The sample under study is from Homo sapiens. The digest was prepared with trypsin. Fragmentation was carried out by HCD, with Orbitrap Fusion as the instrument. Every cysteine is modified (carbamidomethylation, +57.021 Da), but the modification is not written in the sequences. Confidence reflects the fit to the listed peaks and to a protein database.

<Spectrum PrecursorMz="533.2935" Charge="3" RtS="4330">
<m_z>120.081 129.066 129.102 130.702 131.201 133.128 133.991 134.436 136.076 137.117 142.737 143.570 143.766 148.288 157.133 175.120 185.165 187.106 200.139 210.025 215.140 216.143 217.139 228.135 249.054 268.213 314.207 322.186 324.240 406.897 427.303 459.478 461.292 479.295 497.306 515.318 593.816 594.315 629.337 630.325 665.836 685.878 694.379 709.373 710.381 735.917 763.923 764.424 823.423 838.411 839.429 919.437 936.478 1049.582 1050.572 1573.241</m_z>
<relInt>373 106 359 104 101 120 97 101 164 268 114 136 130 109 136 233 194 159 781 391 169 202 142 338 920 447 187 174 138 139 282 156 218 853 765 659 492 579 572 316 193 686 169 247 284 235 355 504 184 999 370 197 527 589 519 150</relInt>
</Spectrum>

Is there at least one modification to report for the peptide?
Yes. Present: a heavy SILAC label on R11 and a heavy SILAC label on K14.

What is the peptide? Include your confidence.
AGVLAHLEEER(+10.01)DLK(+8.01)
P(correct): 0.99

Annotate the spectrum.
ion	m/z
a3+	200.139
y11++	685.878
y9++ iso1	594.315
y10++	629.337
y7+	936.478
y13++ iso1	764.424
y9++	593.816
y2+	268.213
y13++	763.923
b3+	228.135
y1-H2O+	137.117
b12++	665.836
b2+	129.066

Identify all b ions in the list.
b2, b3 and b12.

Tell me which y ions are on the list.
y2, y7, y9, y10, y11 and y13.